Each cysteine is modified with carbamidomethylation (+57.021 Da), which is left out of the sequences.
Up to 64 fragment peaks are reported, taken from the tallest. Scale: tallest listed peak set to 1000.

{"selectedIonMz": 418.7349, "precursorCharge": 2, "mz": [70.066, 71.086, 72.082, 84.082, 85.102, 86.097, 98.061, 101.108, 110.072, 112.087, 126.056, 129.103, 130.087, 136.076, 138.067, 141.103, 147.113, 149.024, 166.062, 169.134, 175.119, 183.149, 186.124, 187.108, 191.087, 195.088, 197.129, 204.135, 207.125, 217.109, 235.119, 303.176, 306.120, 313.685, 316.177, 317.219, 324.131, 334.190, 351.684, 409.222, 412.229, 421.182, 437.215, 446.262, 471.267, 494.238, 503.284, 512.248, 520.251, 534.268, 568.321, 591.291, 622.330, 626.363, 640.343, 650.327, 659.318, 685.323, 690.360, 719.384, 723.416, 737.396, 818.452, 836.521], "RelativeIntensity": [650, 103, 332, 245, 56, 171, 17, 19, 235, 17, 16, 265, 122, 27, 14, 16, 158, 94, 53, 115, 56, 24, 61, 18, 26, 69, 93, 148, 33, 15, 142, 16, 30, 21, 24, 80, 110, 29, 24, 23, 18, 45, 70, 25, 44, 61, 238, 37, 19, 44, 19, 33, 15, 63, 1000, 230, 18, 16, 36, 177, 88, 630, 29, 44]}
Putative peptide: VPHGEIGK - 99%
Theoretical neutral mass: 835.4552 Da
Error: +0.1 ppm
Share of listed intensity explained: 81%
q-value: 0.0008
Protein match: DNA-directed RNA polymerase subunit beta (rpoB, A0ABY3Z409)
Protein positions: 825-832
Taxon: Streptomyces rimosus
Precursor neutral mass: 835.455 Da
What each peak is:
70.066 → imm. P
72.082 → imm. V
84.082 → imm. K-NH3
86.097 → imm. L/I
101.108 → imm. K
110.072 → imm. H
129.103 → y1-H2O
130.087 → y1-NH3
147.113 → y1
169.134 → a2
186.124 → y2-H2O
187.108 → y2-NH3
195.088 → int(HG)
197.129 → b2
204.135 → y2
207.125 → int(PH-CO)
235.119 → int(PH)
306.120 → int(HGE-H2O)
316.177 → b3-H2O
317.219 → y3
324.131 → int(HGE)
334.190 → b3
421.182 → int(PHGE)
437.215 → int(HGEI)
446.262 → y4
503.284 → y5
520.251 → b5
534.268 → int(PHGEI)
591.291 → int(PHGEIG)
622.330 → y6-H2O
640.343 → y6
690.360 → b7
719.384 → y7-H2O
737.396 → y7

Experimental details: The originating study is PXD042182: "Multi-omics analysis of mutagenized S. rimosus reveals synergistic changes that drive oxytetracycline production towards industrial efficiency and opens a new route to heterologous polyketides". Sample from Streptomyces rimosus subsp. rimosus. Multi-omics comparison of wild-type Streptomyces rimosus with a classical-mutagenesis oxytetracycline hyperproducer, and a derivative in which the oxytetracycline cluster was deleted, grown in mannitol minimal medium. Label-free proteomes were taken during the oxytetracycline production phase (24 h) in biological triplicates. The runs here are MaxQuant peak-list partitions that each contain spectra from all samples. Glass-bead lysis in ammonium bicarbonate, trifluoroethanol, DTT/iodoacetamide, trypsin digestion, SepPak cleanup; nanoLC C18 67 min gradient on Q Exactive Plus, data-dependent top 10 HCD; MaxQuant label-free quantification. Enzymatic digestion was performed using trypsin. The peak lists were processed by MaxQuant, which moves fragments of known charge to their 1+ m/z.